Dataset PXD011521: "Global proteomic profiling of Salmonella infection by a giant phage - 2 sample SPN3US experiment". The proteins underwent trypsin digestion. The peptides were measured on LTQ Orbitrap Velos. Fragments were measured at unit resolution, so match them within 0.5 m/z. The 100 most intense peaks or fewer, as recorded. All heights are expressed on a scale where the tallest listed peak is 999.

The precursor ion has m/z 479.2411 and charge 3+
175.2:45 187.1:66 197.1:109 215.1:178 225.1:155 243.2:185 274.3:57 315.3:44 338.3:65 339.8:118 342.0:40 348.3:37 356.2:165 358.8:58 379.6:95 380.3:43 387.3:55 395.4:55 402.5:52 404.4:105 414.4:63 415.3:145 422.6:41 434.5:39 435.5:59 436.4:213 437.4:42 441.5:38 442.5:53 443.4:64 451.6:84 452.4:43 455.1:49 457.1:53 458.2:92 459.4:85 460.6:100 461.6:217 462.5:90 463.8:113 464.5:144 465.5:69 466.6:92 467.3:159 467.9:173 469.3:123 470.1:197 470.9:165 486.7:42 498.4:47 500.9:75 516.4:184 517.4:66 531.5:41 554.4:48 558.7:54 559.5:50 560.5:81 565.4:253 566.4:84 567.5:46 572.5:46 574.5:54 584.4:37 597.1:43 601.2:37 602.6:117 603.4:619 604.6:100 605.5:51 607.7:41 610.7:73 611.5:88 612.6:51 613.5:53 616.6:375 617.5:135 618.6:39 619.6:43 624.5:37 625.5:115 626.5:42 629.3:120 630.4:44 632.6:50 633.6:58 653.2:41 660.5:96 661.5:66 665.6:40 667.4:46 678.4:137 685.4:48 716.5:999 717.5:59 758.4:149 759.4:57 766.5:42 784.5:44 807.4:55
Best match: DADTLLELTETSK
Confidence: 0.99
Mods: none
Formula: C60H102N14O26
Backbone bonds with an ion: 5 of 12
Measured neutral mass: 1434.701 Da
Labelled peaks: b_2 187.1, y_6(2+) 339.8, b_7(2+) 379.6, y_7(2+) 404.4, b_8(2+) 436.4, b_5 516.4, y_5 565.4, y_5+i 566.4, y_11-18(2+) 616.6, y_11(2+) 625.5, b_6 629.3, b_6+i 630.4, y_6 678.4, b_7 758.4, b_7+i 759.4, y_7 807.4